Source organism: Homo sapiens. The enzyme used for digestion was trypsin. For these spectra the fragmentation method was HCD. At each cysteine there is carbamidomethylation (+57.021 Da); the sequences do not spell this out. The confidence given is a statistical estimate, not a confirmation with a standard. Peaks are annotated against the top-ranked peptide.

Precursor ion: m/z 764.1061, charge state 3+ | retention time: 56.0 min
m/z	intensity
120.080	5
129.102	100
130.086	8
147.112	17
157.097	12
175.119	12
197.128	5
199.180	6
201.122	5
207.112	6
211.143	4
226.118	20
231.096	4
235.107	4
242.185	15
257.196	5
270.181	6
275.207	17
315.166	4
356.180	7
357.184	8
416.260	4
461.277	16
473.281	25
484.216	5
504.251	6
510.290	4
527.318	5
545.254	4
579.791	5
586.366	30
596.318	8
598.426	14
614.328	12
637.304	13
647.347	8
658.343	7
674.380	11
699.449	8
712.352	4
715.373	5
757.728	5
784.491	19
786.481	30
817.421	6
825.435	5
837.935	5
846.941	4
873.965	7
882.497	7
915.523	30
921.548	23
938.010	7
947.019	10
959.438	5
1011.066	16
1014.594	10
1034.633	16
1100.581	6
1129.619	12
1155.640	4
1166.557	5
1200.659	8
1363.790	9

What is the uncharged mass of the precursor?
Multiplying (m/z − 1.00728) by 3 gives a neutral mass of 2289.296 Da.

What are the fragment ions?
147.112 is y1 +K, 275.207 is y2 +K, 598.426 is y5 +PII, 784.491 is y7 +GE, 921.548 is y8 +H, 461.277 is y8++, 1034.633 is y9 +I, 1363.790 is y12 +TEV, 882.497 is y16++, 947.019 is y17++ +E, 1011.066 is y18++ +K, 674.380 is y18+++, 157.097 is b1 +[Carbamyl]-L, 270.181 is b2 +I, 527.318 is b4 +KE, 846.941 is b15++, 130.086 is y1-NH3, 257.196 is y2-H2O, 938.010 is y17-H2O++, 510.290 is b4-NH3, 837.935 is b15-H2O++, 129.102 is a1, 242.185 is a2, 211.143 is int(PI), 231.096 is int(ET), 315.166 is int(KEG)

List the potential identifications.
  [Carbamyl]-LIKEGETITEVIHGEPIIKK 0.99